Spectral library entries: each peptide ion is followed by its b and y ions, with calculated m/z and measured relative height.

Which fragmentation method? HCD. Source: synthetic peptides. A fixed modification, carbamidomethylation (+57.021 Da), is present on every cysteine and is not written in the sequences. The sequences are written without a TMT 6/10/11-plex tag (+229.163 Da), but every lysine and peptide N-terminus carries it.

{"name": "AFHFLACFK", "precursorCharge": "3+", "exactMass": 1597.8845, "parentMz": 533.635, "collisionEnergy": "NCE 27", "mz_array": [293.171, 301.207, 342.191, 366.705, 376.276, 377.710, 423.247, 434.252, 448.276, 458.766, 507.786, 523.344, 538.781, 585.335, 612.315, 683.375, 732.403, 754.412, 845.487, 867.496, 916.524, 1014.564], "intensity_array": [37, 1, 14, 100, 59, 4, 66, 4, 4, 56, 4, 38, 24, 38, 4, 44, 10, 58, 4, 13, 3, 1], "ion": ["b3^2", "b1", "y3^2", "b4^2", "y1", "y4^2", "b5^2", "y5^2", "b2", "b6^2", "y6^2", "y2", "b7^2", "b3", "b8^2", "y3", "b4", "y4", "b5", "y5", "b6", "y6"]}

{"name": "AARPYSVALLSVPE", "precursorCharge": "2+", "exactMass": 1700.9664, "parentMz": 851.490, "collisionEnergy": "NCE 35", "mz_array": [148.060, 245.113, 344.182, 487.785, 523.303, 528.346, 579.845, 636.387, 679.903, 729.438, 974.562, 1045.599, 1158.683, 1271.767, 1358.799, 1457.868], "intensity_array": [2, 100, 3, 3, 22, 3, 55, 52, 72, 4, 1, 4, 6, 2, 6, 4], "ion": ["y1", "y2", "y3", "b7^2", "b8^2", "b3", "b9^2", "b10^2", "b11^2", "b12^2", "b7", "b8", "b9", "b10", "b11", "b12"]}

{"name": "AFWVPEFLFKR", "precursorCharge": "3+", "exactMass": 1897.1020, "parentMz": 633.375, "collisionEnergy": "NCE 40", "mz_array": [175.119, 301.207, 340.226, 448.276, 470.303, 583.350, 632.884, 634.355, 679.445, 725.924, 733.423, 792.529, 799.458, 862.502, 939.598, 959.519, 1165.693], "intensity_array": [51, 45, 6, 62, 41, 34, 10, 100, 5, 8, 58, 5, 10, 9, 9, 12, 57], "ion": ["y1", "b1", "y3^2", "b2", "y5^2", "y7^2", "y8^2", "b3", "y3", "y9^2", "b4", "y4", "y10^2", "b10^2", "y5", "b6", "y7"]}

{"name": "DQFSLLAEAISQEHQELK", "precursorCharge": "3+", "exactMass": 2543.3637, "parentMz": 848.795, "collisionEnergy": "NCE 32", "mz_array": [345.197, 376.276, 442.264, 489.360, 614.330, 618.402, 707.356, 746.461, 820.440, 883.520, 899.962, 933.524, 963.992, 1004.561, 1012.562, 1028.513, 1133.604, 1204.641, 1227.653, 1317.725, 1540.817], "intensity_array": [20, 100, 80, 80, 60, 80, 20, 100, 80, 80, 20, 60, 20, 40, 40, 20, 40, 80, 40, 20, 40], "ion": ["b1", "y1", "y5^2", "y2", "y8^2", "y3", "b4", "y4", "b5", "y5", "b14^2", "b6", "b15^2", "b7", "y6", "b16^2", "b8", "b9", "y8", "b10", "y11"]}

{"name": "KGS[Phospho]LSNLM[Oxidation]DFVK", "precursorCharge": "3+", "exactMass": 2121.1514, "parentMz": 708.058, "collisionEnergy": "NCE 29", "mz_array": [294.218, 322.728, 376.276, 406.228, 442.741, 462.770, 475.344, 499.283, 506.286, 563.307, 587.428, 619.849, 622.413, 693.367, 737.440, 750.880, 824.415, 884.475, 997.559, 1111.602, 1198.634], "intensity_array": [7, 11, 100, 20, 3, 4, 50, 5, 13, 41, 4, 52, 73, 31, 59, 34, 10, 21, 9, 8, 6], "ion": ["b1^2", "b2^2", "y1", "b3^2", "y5^2", "b4^2", "y2", "y6^2", "b5^2", "b6^2", "b1", "b7^2", "y3", "b8^2", "y4", "b9^2", "b10^2", "y5", "y6", "y7", "y8"]}